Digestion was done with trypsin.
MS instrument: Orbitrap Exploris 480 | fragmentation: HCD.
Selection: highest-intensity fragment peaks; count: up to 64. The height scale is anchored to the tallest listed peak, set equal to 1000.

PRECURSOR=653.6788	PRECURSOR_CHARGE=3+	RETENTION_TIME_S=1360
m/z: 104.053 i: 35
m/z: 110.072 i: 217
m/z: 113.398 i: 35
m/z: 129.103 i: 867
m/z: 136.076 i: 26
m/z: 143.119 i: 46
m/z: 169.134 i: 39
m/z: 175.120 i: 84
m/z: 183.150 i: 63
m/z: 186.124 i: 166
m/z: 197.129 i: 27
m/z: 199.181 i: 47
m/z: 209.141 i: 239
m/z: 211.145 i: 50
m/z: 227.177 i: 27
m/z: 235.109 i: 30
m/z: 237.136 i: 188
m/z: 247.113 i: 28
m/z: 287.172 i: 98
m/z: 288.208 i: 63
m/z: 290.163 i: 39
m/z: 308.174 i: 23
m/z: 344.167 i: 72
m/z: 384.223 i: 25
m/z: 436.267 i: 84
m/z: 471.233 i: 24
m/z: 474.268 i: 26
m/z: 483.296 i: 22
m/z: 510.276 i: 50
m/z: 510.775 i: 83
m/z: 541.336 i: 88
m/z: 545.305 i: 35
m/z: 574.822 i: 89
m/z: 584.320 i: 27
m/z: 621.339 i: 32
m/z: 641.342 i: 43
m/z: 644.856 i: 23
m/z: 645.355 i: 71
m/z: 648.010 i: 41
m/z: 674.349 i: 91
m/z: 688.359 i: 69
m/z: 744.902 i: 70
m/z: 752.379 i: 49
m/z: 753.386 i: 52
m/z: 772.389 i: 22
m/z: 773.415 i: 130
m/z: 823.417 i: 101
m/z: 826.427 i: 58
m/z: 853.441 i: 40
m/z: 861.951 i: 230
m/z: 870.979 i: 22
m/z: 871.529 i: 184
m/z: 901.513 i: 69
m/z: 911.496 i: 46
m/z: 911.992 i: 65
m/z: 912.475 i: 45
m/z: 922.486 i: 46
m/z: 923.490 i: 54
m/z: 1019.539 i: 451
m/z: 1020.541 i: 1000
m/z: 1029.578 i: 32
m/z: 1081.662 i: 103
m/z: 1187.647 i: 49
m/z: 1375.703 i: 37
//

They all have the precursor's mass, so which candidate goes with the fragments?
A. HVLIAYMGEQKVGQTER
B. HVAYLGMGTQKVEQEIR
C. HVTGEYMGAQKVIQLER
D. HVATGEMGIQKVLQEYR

B
In terms of matched b and y ions, the counts are 4 for A, 20 for B, 5 for C and 6 for D.

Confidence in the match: confident
Marked peaks: y1 at 175.120, y2 at 288.208, y4 at 545.305, y5 at 674.349, y6 at 773.415, y7 at 901.513, y8 at 1029.578, y10 at 1187.647, y12 at 1375.703, y12^2 at 688.359, y13^2 at 744.902, y14^2 at 826.427, y15^2 at 861.951, y16^2 at 911.496, b2 at 237.136, b3 at 308.174, b4 at 471.233, b5 at 584.320, b6 at 641.342, b7 at 772.389, y15-NH3^2 at 853.441, b3-H2O at 290.163, a2 at 209.141, p-NH3^3 at 648.010, imm M at 104.053, imm H at 110.072, imm Y at 136.076, y16^2 isotope at 911.992
Further peaks fit a co-eluting peptide: TGKPVAMFGIER/2 at m/z 653.36, with b3 at 287.172, b4 at 384.223, y4 at 474.268, b5 at 483.296, y5 at 621.339, y6 at 752.379, y7 at 823.417, y8 at 922.486, y9 at 1019.539